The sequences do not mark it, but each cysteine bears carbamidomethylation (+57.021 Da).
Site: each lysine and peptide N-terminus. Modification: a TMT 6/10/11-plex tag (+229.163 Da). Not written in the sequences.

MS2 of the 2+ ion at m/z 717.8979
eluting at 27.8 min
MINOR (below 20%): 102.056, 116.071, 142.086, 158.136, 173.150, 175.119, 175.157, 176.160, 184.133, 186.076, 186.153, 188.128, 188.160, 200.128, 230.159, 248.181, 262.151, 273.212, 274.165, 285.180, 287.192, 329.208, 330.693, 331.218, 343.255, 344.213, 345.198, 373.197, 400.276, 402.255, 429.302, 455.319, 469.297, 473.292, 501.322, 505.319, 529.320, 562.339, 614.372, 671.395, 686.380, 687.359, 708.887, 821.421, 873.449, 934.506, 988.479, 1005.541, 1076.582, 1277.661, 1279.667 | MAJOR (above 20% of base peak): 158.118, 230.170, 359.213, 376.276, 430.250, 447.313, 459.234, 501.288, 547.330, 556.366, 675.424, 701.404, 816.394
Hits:
#1 EAALGSDDAK (prob. 99%)
Mods: only the fixed ones
Explained intensity: 44%
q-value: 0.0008
Taxon: Mus musculus
Measured neutral mass: 1433.781 Da
Order taken from the database: S6-D7
Identified fragments:
230.170	cleaved tag
447.313	y2
376.276	y1
501.288	b3
430.250	b2
359.213	b1
821.421	y6
331.218	a1
988.479	b8
562.339	y3
614.372	b4
873.449	b7
671.395	b5
402.255	a2
473.292	a3
429.302	y2-H2O
1076.582	y9
934.506	y7
1005.541	y8
708.887	parent-H2O++
102.056	imm. E

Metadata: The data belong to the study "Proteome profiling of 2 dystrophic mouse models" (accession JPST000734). The sample derives from Mus musculus. The sample: strain: C57BL/6 background; material: tibialis anterior muscle; health: mixed: healthy and Duchenne muscular dystrophy models; multiplexed genotypes: wild type, mdx, mdx52 (3 mice each); fraction: IEF fraction 18. Protein digestion was performed with trypsin. Fragmentation by HCD; spectra measured on Q Exactive.